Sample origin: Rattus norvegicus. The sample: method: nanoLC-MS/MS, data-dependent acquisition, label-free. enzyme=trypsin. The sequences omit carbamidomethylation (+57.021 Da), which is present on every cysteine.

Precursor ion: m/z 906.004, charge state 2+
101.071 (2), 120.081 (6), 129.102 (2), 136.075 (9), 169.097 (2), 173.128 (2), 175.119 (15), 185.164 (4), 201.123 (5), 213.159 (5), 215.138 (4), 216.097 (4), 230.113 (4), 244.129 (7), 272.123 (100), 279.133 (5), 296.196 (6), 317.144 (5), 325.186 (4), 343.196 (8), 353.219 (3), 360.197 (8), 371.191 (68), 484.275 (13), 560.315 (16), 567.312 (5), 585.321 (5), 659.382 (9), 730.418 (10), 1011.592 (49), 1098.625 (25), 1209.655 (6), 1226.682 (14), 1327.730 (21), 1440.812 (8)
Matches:
1. [+43.0058]-DIVLTQSPALAVSLGQR | probable, 85%
Molecular formula: C78H135N23O26 | Monoisotopic mass: 1809.9949 Da
Fragment assignments: imm(Q) (101.071) | int PA (169.097) | int SL-CO (173.128) | y(1)+ (175.119) | int IV-CO (185.164) | int SL (201.123) | int IV (213.159) | int LT (215.138) | int QS (216.097) | int TQ (230.113) | a(2)+ (244.129) | b(2)+ (272.123) | int TQS (317.144) | a(3)+ (343.196) | int PALA (353.219) | y(3)+ (360.197) | b(3)+ (371.191) | b(4)+ (484.275) | y(5)+ (560.315) | b(5)-H2O+ (567.312) | b(5)+ (585.321) | y(6)+ (659.382) | y(7)+ (730.418) | y(10)+ (1011.592) | y(11)+ (1098.625) | y(12)-NH3+ (1209.655) | y(12)+ (1226.682) | y(13)+ (1327.730) | y(14)+ (1440.812)